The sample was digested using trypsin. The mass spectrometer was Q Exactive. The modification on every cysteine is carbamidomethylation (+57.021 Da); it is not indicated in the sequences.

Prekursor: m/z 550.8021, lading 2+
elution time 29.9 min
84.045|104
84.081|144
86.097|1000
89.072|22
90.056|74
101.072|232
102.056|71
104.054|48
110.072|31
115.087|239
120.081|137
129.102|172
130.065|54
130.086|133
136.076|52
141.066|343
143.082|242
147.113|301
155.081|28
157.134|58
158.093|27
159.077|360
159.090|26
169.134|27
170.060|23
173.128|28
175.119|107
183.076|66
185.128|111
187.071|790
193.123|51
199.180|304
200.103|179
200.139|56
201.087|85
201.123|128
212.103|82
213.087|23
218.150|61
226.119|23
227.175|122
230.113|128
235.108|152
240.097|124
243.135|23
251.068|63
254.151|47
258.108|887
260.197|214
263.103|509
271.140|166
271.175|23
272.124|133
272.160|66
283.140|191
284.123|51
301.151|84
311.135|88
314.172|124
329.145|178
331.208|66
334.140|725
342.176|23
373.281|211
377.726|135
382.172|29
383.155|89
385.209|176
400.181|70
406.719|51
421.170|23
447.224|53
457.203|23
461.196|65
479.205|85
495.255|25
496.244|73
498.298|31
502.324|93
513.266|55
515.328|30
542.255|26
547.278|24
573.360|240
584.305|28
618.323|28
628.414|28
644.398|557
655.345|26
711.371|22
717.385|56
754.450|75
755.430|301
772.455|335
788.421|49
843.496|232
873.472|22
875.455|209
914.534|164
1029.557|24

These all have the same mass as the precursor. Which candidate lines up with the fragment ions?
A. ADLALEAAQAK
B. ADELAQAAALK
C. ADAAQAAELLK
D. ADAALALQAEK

ADAAQAAELLK, labeled C. Matched b and y ion counts: 5 for A, 5 for B, 14 for C and 9 for D.

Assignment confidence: confident
Matched peaks: imm(E-H2O) 84.05 | imm(K-NH3) 84.08 | imm(L/I) 86.10 | imm(Q) 101.07 | imm(E) 102.06 | int. AA-CO 115.09 | y1-H2O 129.10 | y1-NH3 130.09 | int. AA 143.08 | y1 147.11 | a2 159.08 | int. AE-H2O 183.08 | b2 187.07 | int. LL-CO 199.18 | int. AQ 200.10 | int. AE 201.09 | int. LL 227.18 | a3 230.11 | b3-H2O 240.10 | int. EL 243.14 | b3 258.11 | y2 260.20 | int. AAQ 271.14 | int. AAE 272.12 | a4 301.15 | b4-H2O 311.14 | int. AEL 314.17 | b4 329.15 | int. AAQA 342.18 | y3 373.28 | y7-H2O++ 377.73 | int. AAEL 385.21 | int. QAAE 400.18 | b5 457.20 | y4 502.32 | y5 573.36 | y6 644.40 | y7-H2O 754.45 | y7-NH3 755.43 | y7 772.46 | y8 843.50 | y9 914.53 | y10 1029.56